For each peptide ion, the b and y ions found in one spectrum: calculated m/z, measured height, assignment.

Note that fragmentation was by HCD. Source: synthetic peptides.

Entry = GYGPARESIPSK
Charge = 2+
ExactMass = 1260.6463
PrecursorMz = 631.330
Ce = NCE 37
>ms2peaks
147.113   34.0 (y(1)+)
221.092   7.0 (b(2)+)
234.145   47.0 (y(2)+)
278.114   3.0 (b(3)+)
331.198   100.0 (y(3)+)
444.282   2.0 (y(4)+)
492.777   4.0 (y(9)++)
521.288   9.0 (y(10)++)
602.305   3.0 (b(6)+)
731.347   4.0 (b(7)+)
818.379   45.0 (b(8)+)
931.463   82.0 (b(9)+)
984.547   6.0 (y(9)+)
1041.569   14.0 (y(10)+)
1115.548   7.0 (b(11)+)
$$$$

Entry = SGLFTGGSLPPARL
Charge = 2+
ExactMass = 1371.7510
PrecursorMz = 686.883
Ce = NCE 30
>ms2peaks
258.145   40.0 (b(3)+)
288.203   3.0 (y(2)+)
405.213   7.0 (b(4)+)
456.293   10.0 (y(4)+)
506.261   11.0 (b(5)+)
553.346   100.0 (y(5)+)
558.314   3.0 (y(11)++)
563.282   4.0 (b(6)+)
621.336   12.0 (b(13)++)
666.430   14.0 (y(6)+)
707.336   4.0 (b(8)+)
753.462   11.0 (y(7)+)
810.483   18.0 (y(8)+)
820.420   3.0 (b(9)+)
867.505   62.0 (y(9)+)
968.552   51.0 (y(10)+)
1115.621   12.0 (y(11)+)
$$$$

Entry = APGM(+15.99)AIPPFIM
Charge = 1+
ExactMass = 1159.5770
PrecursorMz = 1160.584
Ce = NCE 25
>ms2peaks
373.154   3.0 (b(4)+)
444.191   2.0 (b(5)+)
557.275   25.0 (b(6)+)
604.316   100.0 (y(5)+)
654.328   2.0 (b(7)+)
717.400   3.0 (y(6)+)
898.449   4.0 (b(9)+)
1011.533   8.0 (b(10)+)
$$$$

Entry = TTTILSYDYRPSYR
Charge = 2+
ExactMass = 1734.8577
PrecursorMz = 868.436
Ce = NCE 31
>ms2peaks
175.119   31.4 (y(1)+)
203.103   4.3 (b(2)+)
304.150   15.7 (b(3)+)
417.234   20.0 (b(4)+)
522.267   48.6 (y(4)+)
530.318   4.3 (b(5)+)
603.781   5.7 (y(9)++)
617.350   2.9 (b(6)+)
660.323   7.1 (y(10)++)
716.865   10.0 (y(11)++)
767.388   14.3 (y(12)++)
817.912   4.3 (y(13)++)
841.432   100.0 (y(6)+)
895.441   17.1 (b(8)+)
956.458   2.9 (y(7)+)
1119.522   2.9 (y(8)+)
1206.554   11.4 (y(9)+)
1214.605   24.3 (b(10)+)
1319.638   7.1 (y(10)+)
1533.770   7.1 (y(12)+)
1561.753   8.6 (b(13)+)
$$$$

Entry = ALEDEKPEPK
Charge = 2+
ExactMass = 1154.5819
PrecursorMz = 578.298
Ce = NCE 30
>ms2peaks
147.113   6.0 (y(1)+)
185.128   59.0 (b(2)+)
244.166   82.0 (y(2)+)
314.171   8.0 (b(3)+)
364.203   2.0 (y(6)++)
373.208   2.0 (y(3)+)
421.716   7.0 (y(7)++)
429.198   7.0 (b(4)+)
470.261   38.0 (y(4)+)
486.238   42.0 (y(8)++)
542.780   40.0 (y(9)++)
558.241   9.0 (b(5)+)
598.356   17.0 (y(5)+)
686.336   3.0 (b(6)+)
727.398   22.0 (y(6)+)
842.425   55.0 (y(7)+)
912.431   32.0 (b(8)+)
971.468   100.0 (y(8)+)
1084.552   4.0 (y(9)+)
$$$$

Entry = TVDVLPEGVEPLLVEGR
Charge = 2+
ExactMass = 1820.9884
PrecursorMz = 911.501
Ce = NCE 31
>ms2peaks
201.123   10.0 (b(2)+)
232.140   3.0 (y(2)+)
316.150   36.0 (b(3)+)
361.183   3.0 (y(3)+)
415.219   22.0 (b(4)+)
460.251   2.0 (y(4)+)
528.303   4.0 (b(5)+)
647.854   13.0 (y(12)++)
704.396   3.0 (y(13)++)
783.472   19.0 (y(7)+)
912.515   11.0 (y(8)+)
1011.583   3.0 (y(9)+)
1068.605   14.0 (y(10)+)
1197.647   5.0 (y(11)+)
1294.700   100.0 (y(12)+)
1407.784   9.0 (y(13)+)
$$$$

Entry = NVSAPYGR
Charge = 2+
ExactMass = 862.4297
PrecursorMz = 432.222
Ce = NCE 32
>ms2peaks
175.119   15.0 (y(1)+)
214.119   14.0 (b(2)+)
232.140   2.0 (y(2)+)
246.632   5.0 (y(4)++)
301.151   2.0 (b(3)+)
395.204   2.0 (y(3)+)
492.257   30.0 (y(4)+)
563.294   14.0 (y(5)+)
632.304   2.0 (b(6)+)
650.326   100.0 (y(6)+)
749.394   3.0 (y(7)+)
$$$$

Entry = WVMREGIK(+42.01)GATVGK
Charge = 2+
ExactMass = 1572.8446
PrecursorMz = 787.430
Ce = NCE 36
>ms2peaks
147.113   30.0 (y(1)+)
204.134   100.0 (y(2)+)
286.155   14.0 (b(2)+)
303.203   35.0 (y(3)+)
404.250   24.0 (y(4)+)
532.309   16.0 (y(6)+)
550.289   23.0 (b(9)++)
573.297   6.0 (b(4)+)
759.361   5.0 (b(6)+)
872.445   40.0 (b(7)+)
1042.550   29.0 (b(8)+)
1099.572   21.0 (b(9)+)
1170.609   23.0 (b(10)+)
1271.656   31.0 (b(11)+)
1288.704   6.0 (y(12)+)
1370.725   16.0 (b(12)+)
1427.746   15.0 (b(13)+)
$$$$

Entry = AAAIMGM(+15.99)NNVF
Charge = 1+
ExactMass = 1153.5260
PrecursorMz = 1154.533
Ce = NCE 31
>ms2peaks
143.081   12.0 (b(2)+)
214.119   100.0 (b(3)+)
327.203   75.0 (b(4)+)
458.243   28.0 (b(5)+)
515.265   34.0 (b(6)+)
662.300   20.0 (b(7)+)
776.343   27.0 (b(8)+)
828.338   26.0 (y(7)+)
890.386   30.0 (b(9)+)
989.454   36.0 (b(10)+)
$$$$

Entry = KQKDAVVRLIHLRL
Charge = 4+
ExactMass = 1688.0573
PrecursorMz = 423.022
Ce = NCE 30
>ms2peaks
132.102   8.3 (y(1)+)
250.645   8.3 (b(4)++)
269.677   20.8 (y(4)++)
288.203   12.5 (y(2)+)
373.589   8.3 (y(9)+++)
397.268   45.8 (y(10)+++)
401.287   58.3 (y(3)+)
430.266   4.2 (b(11)+++)
435.610   8.3 (y(11)+++)
460.811   12.5 (y(7)++)
478.309   41.7 (y(12)+++)
500.283   8.3 (b(4)+)
510.345   100.0 (y(8)++)
519.825   8.3 (b(9)++)
520.995   16.7 (y(13)+++)
538.346   25.0 (y(4)+)
559.880   45.8 (y(9)++)
576.367   16.7 (b(10)++)
595.398   41.7 (y(10)++)
652.912   54.2 (y(11)++)
716.959   4.2 (y(12)++)
$$$$

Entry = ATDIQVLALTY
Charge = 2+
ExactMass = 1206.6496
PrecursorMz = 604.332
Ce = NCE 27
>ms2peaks
173.092   10.0 (b(2)+)
182.081   74.0 (y(1)+)
283.129   100.0 (y(2)+)
288.119   16.0 (b(3)+)
396.213   13.0 (y(3)+)
401.203   11.0 (b(4)+)
467.250   8.0 (y(4)+)
529.262   13.0 (b(5)+)
580.334   16.0 (y(5)+)
628.330   30.0 (b(6)+)
679.403   6.0 (y(6)+)
741.414   27.0 (b(7)+)
807.461   3.0 (y(7)+)
812.451   52.0 (b(8)+)
925.535   28.0 (b(9)+)
1026.583   12.0 (b(10)+)
$$$$